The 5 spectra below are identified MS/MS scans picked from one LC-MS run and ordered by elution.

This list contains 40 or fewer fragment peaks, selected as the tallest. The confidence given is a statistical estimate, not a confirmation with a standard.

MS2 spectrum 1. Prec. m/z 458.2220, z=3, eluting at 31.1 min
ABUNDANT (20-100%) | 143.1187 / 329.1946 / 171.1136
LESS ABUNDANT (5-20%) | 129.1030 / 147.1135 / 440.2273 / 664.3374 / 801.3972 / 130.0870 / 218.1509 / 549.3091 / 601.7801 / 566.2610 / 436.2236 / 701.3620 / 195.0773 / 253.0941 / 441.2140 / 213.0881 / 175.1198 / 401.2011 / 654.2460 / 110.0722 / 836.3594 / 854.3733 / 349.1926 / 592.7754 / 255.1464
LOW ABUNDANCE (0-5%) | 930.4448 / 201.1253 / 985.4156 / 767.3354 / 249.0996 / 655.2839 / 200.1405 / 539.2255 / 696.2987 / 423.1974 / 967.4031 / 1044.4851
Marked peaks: 147.1135 = y1, 218.1509 = y2, 349.1926 = y3, 436.2236 = y4, 549.3091 = y5, 664.3374 = y6, 801.3972 = y7, 401.2011 = y7++, 930.4448 = y8, 1044.4851 = y9, 566.2610 = y10++, 601.7801 = y11++, 171.1136 = b2, 129.1030 = y1-H2O, 130.0870 = y1-NH3, 200.1405 = y2-H2O, 201.1253 = y2-NH3, 592.7754 = y11-H2O++, 143.1187 = a2, 253.0941 = HD internal, 110.0722 = imm(H)
Match: GLASNEHDLSMAK
Probability correct: 0.99
Monoisotopic mass: 1371.6453 Da
Error: -0.8 ppm
Backbone bonds with an ion: 11 of 12
Protein match: DCC-interacting protein 13-beta (APPL2, Q8NEU8)
Organism: Homo sapiens

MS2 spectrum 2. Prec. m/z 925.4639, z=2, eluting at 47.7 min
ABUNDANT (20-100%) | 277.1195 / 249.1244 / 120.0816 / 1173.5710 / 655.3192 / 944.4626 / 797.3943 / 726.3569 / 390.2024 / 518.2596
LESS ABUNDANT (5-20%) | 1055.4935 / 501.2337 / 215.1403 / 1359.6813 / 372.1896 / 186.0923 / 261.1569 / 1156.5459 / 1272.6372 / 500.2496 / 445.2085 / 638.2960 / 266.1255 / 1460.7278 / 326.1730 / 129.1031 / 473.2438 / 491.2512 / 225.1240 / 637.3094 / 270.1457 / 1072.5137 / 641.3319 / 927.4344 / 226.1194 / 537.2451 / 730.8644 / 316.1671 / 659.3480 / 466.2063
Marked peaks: 261.1569 = y2, 518.2596 = y4, 655.3192 = y5, 726.3569 = y6, 797.3943 = y7, 944.4626 = y8, 1072.5137 = y9, 1173.5710 = y10, 1272.6372 = y11, 1359.6813 = y12, 277.1195 = b2, 390.2024 = b3, 491.2512 = b4, 1460.7278 = b13, 730.8644 = b13++, 129.1031 = y1-H2O, 500.2496 = y4-H2O, 501.2337 = y4-NH3, 637.3094 = y5-H2O, 638.2960 = y5-NH3, 927.4344 = y8-NH3, 1055.4935 = y9-NH3, 1156.5459 = y10-NH3, 372.1896 = b3-H2O, 473.2438 = b4-H2O, 659.3480 = b6-H2O, 249.1244 = a2, 215.1403 = LT internal, 266.1255 = HQ internal, 466.2063 = AHQE internal, 120.0816 = imm(F)
Match: FELTSVTQFAAHQENK
Probability correct: 0.99
Monoisotopic mass: 1848.9006 Da
Error: +6.8 ppm
Backbone bonds with an ion: 13 of 15
Protein match: DCC-interacting protein 13-beta (APPL2, Q8NEU8)
Organism: Homo sapiens

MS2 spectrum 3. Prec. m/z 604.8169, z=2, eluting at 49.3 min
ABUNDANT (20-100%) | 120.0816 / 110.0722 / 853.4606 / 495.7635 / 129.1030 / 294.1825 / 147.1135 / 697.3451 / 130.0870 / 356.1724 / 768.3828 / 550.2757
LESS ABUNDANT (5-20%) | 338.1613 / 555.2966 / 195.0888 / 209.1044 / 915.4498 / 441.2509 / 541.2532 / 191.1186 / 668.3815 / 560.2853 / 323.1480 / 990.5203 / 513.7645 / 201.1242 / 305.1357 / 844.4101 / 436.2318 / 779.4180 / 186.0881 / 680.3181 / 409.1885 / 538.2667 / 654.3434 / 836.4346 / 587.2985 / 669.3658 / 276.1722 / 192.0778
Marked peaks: 147.1135 = y1, 294.1825 = y2, 441.2509 = y3, 555.2966 = y4, 668.3815 = y5, 853.4606 = y7, 990.5203 = y8, 495.7635 = y8++, 356.1724 = b3, 541.2532 = b5, 654.3434 = b6, 768.3828 = b7, 915.4498 = b8, 129.1030 = y1-H2O, 130.0870 = y1-NH3, 276.1722 = y2-H2O, 538.2667 = y4-NH3, 779.4180 = y6-NH3, 836.4346 = y7-NH3, 338.1613 = b3-H2O, 191.1186 = a2, 186.0881 = GQ internal, 195.0888 = HG internal, 209.1044 = AH internal, 323.1480 = HGQ internal, 409.1885 = NFF internal, 436.2318 = HGQI internal, 110.0722 = imm(H), 120.0816 = imm(F)
Match: FAHGQINFFK
Probability correct: 0.99
Monoisotopic mass: 1207.6138 Da
Error: +4.5 ppm
Backbone bonds with an ion: 7 of 9
Protein match: DCC-interacting protein 13-beta (APPL2, Q8NEU8)
Organism: Homo sapiens

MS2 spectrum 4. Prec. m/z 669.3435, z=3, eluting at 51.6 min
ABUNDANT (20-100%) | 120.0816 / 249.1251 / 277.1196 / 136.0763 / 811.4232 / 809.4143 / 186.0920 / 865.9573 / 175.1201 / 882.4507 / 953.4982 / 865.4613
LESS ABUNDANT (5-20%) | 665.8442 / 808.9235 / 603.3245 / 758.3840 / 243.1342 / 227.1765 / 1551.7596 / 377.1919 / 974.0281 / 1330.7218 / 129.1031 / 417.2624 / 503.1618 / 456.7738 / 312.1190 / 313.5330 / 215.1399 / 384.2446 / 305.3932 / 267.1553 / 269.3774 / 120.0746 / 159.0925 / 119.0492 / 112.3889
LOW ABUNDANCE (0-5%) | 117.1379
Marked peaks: 175.1201 = y1, 417.2624 = y3, 811.4232 = y6, 882.4507 = y7, 953.4982 = y8, 758.3840 = y13++, 808.9235 = y14++, 865.4613 = y15++, 277.1196 = b2, 249.1251 = a2, 215.1399 = LT internal, 243.1342 = EL internal, 120.0816 = imm(F), 865.9573 = y15++ M+1
Match: FELTSVTQFAAHQENKR
Probability correct: 0.99
Monoisotopic mass: 2005.0017 Da
Error: +3.5 ppm
Backbone bonds with an ion: 8 of 16
Protein match: DCC-interacting protein 13-beta (APPL2, Q8NEU8)
Organism: Homo sapiens

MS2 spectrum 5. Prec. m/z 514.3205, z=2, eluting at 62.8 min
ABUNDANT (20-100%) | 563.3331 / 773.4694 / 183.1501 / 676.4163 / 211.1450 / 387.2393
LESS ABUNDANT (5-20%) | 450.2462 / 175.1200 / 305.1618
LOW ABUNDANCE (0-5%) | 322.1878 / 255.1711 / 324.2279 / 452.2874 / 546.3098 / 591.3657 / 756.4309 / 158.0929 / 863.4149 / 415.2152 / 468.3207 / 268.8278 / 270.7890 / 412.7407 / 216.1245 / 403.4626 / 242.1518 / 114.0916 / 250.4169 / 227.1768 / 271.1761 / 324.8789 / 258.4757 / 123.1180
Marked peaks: 175.1200 = y1, 322.1878 = y2, 450.2462 = y3, 563.3331 = y4, 676.4163 = y5, 773.4694 = y6, 387.2393 = y6++, 255.1711 = b2, 158.0929 = y1-NH3, 305.1618 = y2-NH3, 546.3098 = y4-NH3, 114.0916 = a1, 227.1768 = a2, 324.2279 = a3, 183.1501 = LP-CO internal, 211.1450 = LP internal, 242.1518 = IQ internal, 452.2874 = PIIQ internal
Match: (ac)-VLPIIQFR
Probability correct: 0.99
Monoisotopic mass: 1026.6226 Da
Error: +3.7 ppm
Backbone bonds with an ion: 6 of 7
Protein match: DCC-interacting protein 13-beta (APPL2, Q8NEU8)
Organism: Homo sapiens

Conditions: Sample source (organism): Homo sapiens. Frag. method: HCD.